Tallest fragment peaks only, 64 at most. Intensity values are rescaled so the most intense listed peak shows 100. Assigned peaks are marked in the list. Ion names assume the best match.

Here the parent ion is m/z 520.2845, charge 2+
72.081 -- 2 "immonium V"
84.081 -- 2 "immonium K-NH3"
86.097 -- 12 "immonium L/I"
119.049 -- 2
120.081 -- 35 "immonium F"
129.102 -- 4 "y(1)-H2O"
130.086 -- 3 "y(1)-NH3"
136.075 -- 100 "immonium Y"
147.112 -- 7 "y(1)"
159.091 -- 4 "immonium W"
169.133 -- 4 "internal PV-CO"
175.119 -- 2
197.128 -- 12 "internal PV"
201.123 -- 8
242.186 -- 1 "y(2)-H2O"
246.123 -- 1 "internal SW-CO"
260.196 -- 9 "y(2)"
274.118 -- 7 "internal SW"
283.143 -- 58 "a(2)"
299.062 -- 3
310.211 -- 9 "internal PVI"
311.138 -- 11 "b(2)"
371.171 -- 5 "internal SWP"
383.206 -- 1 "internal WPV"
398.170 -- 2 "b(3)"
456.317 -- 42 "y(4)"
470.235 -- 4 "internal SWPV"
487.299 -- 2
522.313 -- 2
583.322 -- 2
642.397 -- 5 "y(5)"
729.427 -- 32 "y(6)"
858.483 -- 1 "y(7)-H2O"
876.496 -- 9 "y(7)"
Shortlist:
- YFSWPVIK | very high
Monoisotopic mass: 1038.5539 Da
Mass error: +0.6 ppm
Bonds covered: 6 of 7
Species: Nasonia vitripennis
Order not shown by the fragments: P5-V6

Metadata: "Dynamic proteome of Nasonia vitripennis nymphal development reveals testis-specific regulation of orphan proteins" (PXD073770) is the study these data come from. The origin of the sample is Nasonia vitripennis. The proteins were cleaved with trypsin. Instrument for these spectra: Q Exactive HF.